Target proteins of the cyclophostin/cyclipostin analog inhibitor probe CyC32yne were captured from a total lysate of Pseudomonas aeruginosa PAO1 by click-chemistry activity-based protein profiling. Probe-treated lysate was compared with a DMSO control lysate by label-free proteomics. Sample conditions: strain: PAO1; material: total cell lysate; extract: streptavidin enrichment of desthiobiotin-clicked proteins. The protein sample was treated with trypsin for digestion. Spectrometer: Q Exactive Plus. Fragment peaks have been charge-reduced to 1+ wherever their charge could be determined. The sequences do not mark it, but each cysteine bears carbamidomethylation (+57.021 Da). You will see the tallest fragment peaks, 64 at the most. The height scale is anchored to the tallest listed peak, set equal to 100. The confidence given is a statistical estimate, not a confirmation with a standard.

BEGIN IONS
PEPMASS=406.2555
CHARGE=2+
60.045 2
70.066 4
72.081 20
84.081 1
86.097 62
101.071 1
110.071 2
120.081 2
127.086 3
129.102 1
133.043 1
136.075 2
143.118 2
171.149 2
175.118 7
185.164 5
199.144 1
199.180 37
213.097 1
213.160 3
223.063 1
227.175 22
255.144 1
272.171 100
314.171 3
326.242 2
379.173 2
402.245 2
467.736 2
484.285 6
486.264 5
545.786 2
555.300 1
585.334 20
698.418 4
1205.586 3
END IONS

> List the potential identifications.
LLVVDPR
Reliability: high, 98%
Other candidates: -

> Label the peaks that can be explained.
Imm-P: 70.07
Imm-V: 72.08
Imm-L/I: 86.10
int(VV-CO): 171.15
y1: 175.12
int(LV-CO): 185.16
int(VV): 199.14
a2: 199.18
int(LV): 213.16
b2: 227.18
y2-NH3: 255.14
y2: 272.17
int(VVD): 314.17
b3: 326.24
y4: 486.26
y5: 585.33
y6: 698.42

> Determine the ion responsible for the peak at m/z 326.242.
The ion b3 gives the peak at m/z 326.242; it corresponds to the first 3 residues (LLV), charge 1+.

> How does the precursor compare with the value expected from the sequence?
theoretical_mz=406.2554; error=+0.1 ppm.

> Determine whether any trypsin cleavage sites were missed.
Missed cleavages: none.

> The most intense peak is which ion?
m/z 272.171 represents y2, namely the last 2 residues (PR), charge 1+.